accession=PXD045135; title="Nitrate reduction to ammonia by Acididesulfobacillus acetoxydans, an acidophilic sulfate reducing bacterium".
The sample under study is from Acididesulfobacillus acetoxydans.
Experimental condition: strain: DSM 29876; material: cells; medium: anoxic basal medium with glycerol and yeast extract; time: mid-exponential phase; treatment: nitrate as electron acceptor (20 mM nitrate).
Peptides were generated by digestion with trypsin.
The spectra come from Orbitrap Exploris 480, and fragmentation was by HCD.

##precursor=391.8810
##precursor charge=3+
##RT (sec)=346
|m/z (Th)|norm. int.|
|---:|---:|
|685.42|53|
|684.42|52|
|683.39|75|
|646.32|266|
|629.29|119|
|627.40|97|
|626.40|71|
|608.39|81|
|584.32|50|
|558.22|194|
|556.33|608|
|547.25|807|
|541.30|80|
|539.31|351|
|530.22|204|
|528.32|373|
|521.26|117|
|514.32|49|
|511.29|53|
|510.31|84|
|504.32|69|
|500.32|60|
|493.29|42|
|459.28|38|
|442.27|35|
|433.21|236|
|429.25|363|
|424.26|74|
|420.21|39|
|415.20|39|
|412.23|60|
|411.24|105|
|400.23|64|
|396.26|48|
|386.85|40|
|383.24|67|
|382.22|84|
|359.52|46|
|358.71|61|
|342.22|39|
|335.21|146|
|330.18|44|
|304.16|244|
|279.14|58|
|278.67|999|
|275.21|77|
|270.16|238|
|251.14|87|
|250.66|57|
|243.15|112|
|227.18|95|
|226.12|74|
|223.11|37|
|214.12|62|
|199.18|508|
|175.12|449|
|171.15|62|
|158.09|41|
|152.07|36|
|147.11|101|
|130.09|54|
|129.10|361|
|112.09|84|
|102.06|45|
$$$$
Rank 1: NKSVVVNEER
Match confidence: 99%
Alternative assignments: -
Elemental formula: C48H84N16O18; Calculated monoisotopic mass: 1172.6149 Da; Mass error: +5.3 ppm; Explained intensity: 40%; Residues whose order the peaks leave open: N1-K2
Identified fragments:
m/z 102.06: immonium E
m/z 112.09: immonium R-NH3
m/z 158.09: y1-NH3
m/z 175.12: y1
m/z 226.12: b2-NH3
m/z 243.15: b2
m/z 304.16: y2
m/z 330.18: b3
m/z 411.24: b4-H2O
m/z 415.20: y3-H2O
m/z 429.25: b4
m/z 433.21: y3
m/z 500.32: a5
m/z 510.31: b5-H2O
m/z 511.29: b5-NH3
m/z 528.32: b5
m/z 530.22: y4-NH3
m/z 547.25: y4
m/z 629.29: y5-NH3
m/z 646.32: y5